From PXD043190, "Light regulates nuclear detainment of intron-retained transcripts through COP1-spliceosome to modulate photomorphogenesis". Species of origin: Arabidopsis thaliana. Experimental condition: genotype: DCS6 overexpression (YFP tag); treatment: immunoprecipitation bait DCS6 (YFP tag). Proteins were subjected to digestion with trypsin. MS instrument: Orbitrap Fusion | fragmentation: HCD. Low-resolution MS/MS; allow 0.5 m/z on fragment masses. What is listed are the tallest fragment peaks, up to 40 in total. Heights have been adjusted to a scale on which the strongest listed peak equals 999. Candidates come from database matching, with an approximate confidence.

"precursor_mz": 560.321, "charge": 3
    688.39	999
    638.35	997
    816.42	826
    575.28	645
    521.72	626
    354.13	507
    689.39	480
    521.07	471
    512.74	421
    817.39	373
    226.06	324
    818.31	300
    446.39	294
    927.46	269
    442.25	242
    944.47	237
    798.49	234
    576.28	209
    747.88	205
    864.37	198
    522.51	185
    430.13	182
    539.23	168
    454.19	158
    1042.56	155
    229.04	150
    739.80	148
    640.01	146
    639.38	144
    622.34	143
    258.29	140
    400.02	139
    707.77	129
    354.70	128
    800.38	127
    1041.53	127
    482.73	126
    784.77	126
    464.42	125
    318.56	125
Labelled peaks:
y2-NH3	229.04
b4	442.25
y4	446.39
y9^2	521.72
b5	539.23
y5	575.28
y5+i	576.28
b6	638.35
b6+i	639.38
y6	688.39
y6+i	689.39
y13^2	747.88
y7	816.42
y7+i	817.39
y8-NH3	927.46
y8	944.47
y9	1041.53
Peptide: LAKEPVPQQLESIAR, secure, 99%
PTMs: none; Formula: C74H127N21O23; Calculated mass: 1677.9414 Da; Explained intensity: 60%; Bonds covered: 9 of 14; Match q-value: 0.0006; Precursor neutral mass: 1677.941 Da; Residues the ladder does not order: L1-A2, K3-E4, S12-R15